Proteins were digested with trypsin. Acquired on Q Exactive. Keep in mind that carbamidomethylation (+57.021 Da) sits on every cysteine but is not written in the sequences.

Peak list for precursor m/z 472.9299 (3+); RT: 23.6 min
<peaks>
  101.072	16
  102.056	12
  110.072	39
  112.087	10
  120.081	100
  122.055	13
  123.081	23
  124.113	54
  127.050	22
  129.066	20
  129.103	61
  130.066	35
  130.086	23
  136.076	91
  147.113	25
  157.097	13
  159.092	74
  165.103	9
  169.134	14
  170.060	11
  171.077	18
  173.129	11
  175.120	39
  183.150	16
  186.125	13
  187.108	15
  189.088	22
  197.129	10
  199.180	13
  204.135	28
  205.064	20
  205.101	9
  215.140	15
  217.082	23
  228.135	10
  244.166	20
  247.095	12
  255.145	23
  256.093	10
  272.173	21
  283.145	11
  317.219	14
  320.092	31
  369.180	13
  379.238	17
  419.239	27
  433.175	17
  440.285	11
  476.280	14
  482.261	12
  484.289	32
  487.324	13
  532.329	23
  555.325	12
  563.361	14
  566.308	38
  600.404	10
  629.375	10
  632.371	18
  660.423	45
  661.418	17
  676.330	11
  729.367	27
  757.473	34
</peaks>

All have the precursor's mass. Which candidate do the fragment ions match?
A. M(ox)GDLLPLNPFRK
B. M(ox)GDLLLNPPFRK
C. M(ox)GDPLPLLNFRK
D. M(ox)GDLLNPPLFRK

D.

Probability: 99%
Explained peaks: 147.113 y1, 563.361 y4, 660.423 y5, 757.473 y6, 379.238 y6++, 205.064 b2, 320.092 b3, 433.175 b4, 129.103 y1-H2O, 130.086 y1-NH3, 484.289 y8-NH3++, 256.093 b3-CH4SO, 369.180 b4-CH4SO, 482.261 b5-CH4SO, 112.087 imm(R-NH3), 120.081 imm(F)